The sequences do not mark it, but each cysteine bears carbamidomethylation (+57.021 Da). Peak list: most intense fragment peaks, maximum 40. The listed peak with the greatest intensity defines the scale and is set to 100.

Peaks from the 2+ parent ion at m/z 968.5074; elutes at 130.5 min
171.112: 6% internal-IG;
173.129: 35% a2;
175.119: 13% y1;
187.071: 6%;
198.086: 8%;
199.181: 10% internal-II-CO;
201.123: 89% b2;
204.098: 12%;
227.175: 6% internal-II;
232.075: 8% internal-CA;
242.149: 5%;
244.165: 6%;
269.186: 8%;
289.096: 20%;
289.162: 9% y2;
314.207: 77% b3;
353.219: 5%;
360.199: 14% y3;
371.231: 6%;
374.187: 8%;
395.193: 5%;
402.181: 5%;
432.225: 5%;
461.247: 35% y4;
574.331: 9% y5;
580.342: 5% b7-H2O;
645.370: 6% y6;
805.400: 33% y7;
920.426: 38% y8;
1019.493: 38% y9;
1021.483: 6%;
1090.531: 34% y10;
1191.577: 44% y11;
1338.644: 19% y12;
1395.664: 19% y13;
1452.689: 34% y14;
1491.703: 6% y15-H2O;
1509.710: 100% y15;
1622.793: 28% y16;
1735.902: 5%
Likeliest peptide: TVIIGGGFTAVDCAITANR
Estimated confidence: very likely
Not ruled out: nothing close
Modifications: only the fixed ones
Calculated monoisotopic mass: 1934.9884 Da
Error: +6.1 ppm
Matched intensity: 87%
Bonds covered: 17 of 18
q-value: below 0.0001
Taxon: Aquifex aeolicus

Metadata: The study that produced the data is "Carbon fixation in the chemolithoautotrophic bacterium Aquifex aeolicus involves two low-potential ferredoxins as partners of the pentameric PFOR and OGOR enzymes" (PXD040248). organism=Aquifex aeolicus. Recorded for this sample: strain: VF5; material: cells; medium: SME mineral medium with thiosulfate under H2/CO2; time: late exponential phase; extract: total protein extract (5% SDS), S-Trap digestion. Digestion protease: trypsin. The spectra come from Q Exactive, and fragmentation was by HCD.